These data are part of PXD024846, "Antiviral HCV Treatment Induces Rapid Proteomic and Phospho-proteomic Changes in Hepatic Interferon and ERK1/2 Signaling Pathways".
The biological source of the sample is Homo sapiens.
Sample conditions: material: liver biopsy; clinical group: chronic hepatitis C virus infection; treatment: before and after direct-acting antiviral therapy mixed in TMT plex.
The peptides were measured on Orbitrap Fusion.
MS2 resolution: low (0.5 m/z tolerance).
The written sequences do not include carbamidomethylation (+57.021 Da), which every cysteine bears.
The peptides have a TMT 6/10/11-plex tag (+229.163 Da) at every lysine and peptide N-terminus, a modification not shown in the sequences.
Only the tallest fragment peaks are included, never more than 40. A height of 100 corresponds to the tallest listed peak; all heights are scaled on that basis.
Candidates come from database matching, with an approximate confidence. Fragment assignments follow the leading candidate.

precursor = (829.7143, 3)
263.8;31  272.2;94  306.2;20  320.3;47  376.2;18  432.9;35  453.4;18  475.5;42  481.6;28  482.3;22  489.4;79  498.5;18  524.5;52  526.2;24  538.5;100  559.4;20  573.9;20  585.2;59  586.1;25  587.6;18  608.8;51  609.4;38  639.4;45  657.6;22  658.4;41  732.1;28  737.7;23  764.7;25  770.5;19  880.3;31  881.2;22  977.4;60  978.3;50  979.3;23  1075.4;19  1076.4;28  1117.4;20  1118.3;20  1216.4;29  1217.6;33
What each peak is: 272.2 = y_2+ +PR, 585.2 = y_5+ +PSE, 1075.4 = y_9+, 453.4 = b_6++, 481.6 = b_7++ +G, 880.3 = y_8-H3PO4+, 977.4 = y_9-H3PO4+, 526.2 = b_3-H3PO4+, 263.8 = b_3-H3PO4++, 639.4 = b_4-H3PO4+, 320.3 = b_4-H3PO4++, 432.9 = b_7-H3PO4++, 489.4 = b_8-H3PO4++ or y_9-H3PO4++, 538.5 = b_8++ or y_9++, 586.1 = y_5+ isotope
Putative peptide: RAS[Phospho]LPAGLVGT[Phospho]PPES[Phospho]PSEPR [very high, 98%]
Modified residues: phosphorylation on S3, phosphorylation on T11 and phosphorylation on S15; Molecular formula: C95[13C]4H167N27[15N]O40P3; Precursor error: -0.0 ppm; Cleavages seen: 5 of 19; Protein match: Paralemmin-3 (PALM3, A6NDB9); Position in protein: 141-160; Organism: Homo sapiens; Residues whose order the peaks leave open: R1-A6, L8-T11, P12-S15, P16-E18, P19-R20